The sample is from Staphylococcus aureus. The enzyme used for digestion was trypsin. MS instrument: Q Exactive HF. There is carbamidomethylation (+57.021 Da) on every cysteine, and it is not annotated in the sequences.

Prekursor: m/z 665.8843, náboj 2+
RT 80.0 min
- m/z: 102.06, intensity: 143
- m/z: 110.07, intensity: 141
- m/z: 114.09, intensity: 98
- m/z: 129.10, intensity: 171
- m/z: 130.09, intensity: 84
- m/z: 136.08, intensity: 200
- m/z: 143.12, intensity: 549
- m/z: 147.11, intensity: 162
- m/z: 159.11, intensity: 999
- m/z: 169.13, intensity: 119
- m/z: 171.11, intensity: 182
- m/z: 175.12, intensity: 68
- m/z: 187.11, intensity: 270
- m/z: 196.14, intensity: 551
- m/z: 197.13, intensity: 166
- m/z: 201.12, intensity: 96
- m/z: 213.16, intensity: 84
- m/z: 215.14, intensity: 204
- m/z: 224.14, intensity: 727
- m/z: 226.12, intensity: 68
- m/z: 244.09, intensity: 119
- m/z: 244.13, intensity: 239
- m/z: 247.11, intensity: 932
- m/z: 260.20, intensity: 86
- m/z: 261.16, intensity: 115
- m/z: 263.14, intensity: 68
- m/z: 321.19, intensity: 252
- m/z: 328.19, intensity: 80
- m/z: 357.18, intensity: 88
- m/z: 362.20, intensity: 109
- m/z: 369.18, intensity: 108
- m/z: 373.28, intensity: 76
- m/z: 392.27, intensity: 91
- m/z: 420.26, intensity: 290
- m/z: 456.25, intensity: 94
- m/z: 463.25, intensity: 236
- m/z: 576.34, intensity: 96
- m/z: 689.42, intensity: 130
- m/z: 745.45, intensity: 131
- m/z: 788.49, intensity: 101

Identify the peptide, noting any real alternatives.
SVGADIVLITTNK (0.99)

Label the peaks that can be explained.
* 129.10 = y1-H2O
* 130.09 = y1-NH3
* 147.11 = y1
* 159.11 = a2
* 187.11 = b2
* 226.12 = b3-H2O
* 244.09 = int. GAD
* 244.13 = b3
* 261.16 = y2
* 328.19 = int. DIV
* 357.18 = int. GADI
* 362.20 = y3
* 463.25 = y4
* 576.34 = y5
* 689.42 = y6
* 788.49 = y7

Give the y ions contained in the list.
y1, y2, y3, y4, y5, y6 and y7.